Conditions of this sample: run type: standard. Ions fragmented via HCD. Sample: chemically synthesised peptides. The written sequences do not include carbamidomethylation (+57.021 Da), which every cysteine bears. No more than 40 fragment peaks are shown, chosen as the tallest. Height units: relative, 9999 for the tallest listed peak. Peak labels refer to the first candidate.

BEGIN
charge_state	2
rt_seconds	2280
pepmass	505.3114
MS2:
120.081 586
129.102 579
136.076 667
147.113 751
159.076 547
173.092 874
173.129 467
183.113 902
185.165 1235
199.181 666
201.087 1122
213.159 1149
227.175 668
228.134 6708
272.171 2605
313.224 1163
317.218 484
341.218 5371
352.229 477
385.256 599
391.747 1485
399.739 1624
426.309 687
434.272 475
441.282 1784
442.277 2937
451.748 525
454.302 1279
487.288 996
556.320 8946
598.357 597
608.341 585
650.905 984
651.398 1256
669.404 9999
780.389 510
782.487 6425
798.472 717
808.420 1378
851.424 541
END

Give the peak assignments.
272.171 y_2, 385.256 y_3, 442.277 y_4, 556.320 y_5, 669.404 y_6, 782.487 y_7, 391.747 y_7++, 441.282 y_8++, 228.134 b_3, 341.218 b_4, 454.302 b_5, 608.341 b_7-NH3, 313.224 a_4, 426.309 a_5, 185.165 internal VL-CO, 199.181 internal LI-CO, 213.159 internal VL, 227.175 internal LI

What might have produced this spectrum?
  GAVLINGLPR: 99%

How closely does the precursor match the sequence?
Calc. m/z 505.3113, error +0.2 ppm.

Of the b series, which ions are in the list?
b3, b4 and b5.